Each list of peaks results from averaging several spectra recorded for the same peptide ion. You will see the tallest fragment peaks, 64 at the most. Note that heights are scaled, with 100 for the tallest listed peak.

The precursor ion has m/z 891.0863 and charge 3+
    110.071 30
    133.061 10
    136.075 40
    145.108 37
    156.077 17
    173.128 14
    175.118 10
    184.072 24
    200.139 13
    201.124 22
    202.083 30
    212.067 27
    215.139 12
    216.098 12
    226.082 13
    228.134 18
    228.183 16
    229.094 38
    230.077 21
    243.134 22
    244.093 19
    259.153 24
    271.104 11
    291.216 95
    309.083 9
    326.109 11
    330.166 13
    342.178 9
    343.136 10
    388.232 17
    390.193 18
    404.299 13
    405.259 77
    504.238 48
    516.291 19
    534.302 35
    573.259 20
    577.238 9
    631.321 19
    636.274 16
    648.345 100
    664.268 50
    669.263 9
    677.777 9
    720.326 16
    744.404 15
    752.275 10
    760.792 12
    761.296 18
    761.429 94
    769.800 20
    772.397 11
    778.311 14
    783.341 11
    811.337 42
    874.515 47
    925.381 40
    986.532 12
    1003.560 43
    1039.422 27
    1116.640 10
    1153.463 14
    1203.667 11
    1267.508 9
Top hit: [iTRAQ4plex]-NMNC[Carbamidomethyl]FNNNNSNSLEILNENK[iTRAQ4plex], 0.99
Molecular formula: C103[13C]6H175N33[15N]2O39S2
Theoretical neutral mass: 2670.2370 Da
Explained intensity: 76%
Cleavages seen: 18 of 19
Residues whose order the peaks leave open: S10-N11
Ion assignments:
m/z 145.108: tag ion
m/z 173.128: internal-SL-CO
m/z 184.072: internal-NS-H2O
m/z 200.139: internal-LN-CO
m/z 201.124: internal-SL
m/z 202.083: internal-NS
m/z 215.139: internal-LE-CO
m/z 216.098: internal-NE-CO
m/z 226.082: internal-NE-H2O
m/z 228.134: internal-LN
m/z 229.094: internal-NN
m/z 243.134: internal-LE
m/z 244.093: internal-NE
m/z 259.153: b1
m/z 291.216: y1
m/z 330.166: internal-SLE
m/z 343.136: internal-NNN
m/z 388.232: y2-NH3
m/z 390.193: b2
m/z 405.259: y2
m/z 504.238: b3
m/z 516.291: y3-H2O
m/z 534.302: y3
m/z 631.321: y4-NH3
m/z 636.274: a4
m/z 648.345: y4
m/z 664.268: b4
m/z 744.404: y5-NH3
m/z 761.429: y5
m/z 783.341: a5
m/z 811.337: b5
m/z 874.515: y6
m/z 925.381: b6
m/z 986.532: y7-NH3
m/z 1003.560: y7
m/z 1039.422: b7
m/z 1116.640: y8
m/z 1153.463: b8
m/z 1203.667: y9
m/z 1267.508: b9

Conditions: In terms of species, the sample is from Plasmodium falciparum. MS2 fragmentation method: HCD.